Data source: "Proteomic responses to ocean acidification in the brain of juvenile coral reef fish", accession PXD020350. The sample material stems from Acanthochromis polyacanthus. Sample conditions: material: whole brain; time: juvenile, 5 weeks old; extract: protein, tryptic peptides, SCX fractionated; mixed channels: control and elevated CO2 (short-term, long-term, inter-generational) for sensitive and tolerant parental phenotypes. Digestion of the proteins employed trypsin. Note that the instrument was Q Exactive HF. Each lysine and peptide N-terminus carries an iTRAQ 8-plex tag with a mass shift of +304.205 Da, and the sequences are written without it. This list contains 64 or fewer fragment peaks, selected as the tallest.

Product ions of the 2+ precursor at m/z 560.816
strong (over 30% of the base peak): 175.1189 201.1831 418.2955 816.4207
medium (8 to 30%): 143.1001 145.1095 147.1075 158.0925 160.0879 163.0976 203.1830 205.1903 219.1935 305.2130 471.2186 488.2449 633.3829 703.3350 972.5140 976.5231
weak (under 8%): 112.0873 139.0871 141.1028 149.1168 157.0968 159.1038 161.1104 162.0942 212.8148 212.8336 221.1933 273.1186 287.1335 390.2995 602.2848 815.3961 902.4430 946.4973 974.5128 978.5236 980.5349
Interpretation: LTNPTDR
Estimated probability: 95%
PTMs: only the fixed ones
Explained intensity: 43%
Cleavages seen: 4 of 6
Source protein: VAMP associated protein B and C (A0A3Q1FBT7)
Observed mass: 1119.617 Da
Stretches of unproven order: P4-D6
What each peak is: y1 = 175.1189; y4 = 488.2449; y5 = 602.2848; y6 = 703.3350; b1 = 418.2955; b3 = 633.3829; b6 = 946.4973; y1-NH3 = 158.0925; y2-NH3 = 273.1186; y4-NH3 = 471.2186; a1 = 390.2995; imm R-NH3 = 112.0873; intact tag = 305.2130